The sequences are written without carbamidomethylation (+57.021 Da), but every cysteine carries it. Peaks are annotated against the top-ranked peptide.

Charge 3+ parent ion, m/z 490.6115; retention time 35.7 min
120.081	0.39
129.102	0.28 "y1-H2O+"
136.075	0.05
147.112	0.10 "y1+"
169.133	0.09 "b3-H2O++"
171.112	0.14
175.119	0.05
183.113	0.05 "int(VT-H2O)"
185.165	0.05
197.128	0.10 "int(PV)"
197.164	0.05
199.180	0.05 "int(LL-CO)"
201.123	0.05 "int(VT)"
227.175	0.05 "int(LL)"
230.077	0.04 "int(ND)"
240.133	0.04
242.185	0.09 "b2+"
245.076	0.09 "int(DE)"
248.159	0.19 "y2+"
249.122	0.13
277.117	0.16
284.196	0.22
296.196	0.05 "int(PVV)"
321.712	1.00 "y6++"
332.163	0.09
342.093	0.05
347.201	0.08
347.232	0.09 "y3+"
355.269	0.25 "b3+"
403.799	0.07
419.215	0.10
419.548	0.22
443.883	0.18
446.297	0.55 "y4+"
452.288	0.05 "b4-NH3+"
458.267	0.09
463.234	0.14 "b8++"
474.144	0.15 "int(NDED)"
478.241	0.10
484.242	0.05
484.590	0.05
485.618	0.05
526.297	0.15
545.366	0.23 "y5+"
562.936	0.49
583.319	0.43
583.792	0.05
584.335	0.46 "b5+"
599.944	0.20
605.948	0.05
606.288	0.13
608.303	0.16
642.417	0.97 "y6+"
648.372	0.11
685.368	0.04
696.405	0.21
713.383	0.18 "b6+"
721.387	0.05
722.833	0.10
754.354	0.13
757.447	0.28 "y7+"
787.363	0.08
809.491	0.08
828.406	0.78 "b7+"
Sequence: KLLNDEDPVVVTK
Reliability: 99%
Modifications: none; Calculated monoisotopic mass: 1468.8137 Da; Share of listed intensity explained: 57%; Cleavages seen: 10 of 12; Protein match: Junction plakoglobin (JUP, P14923); Protein positions: 149-161; Organism: Homo sapiens; Precursor neutral mass: 1468.813 Da; Residues the ladder does not order: K1-L2, N4-D5

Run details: Derived from Homo sapiens. The data were collected using HCD fragmentation.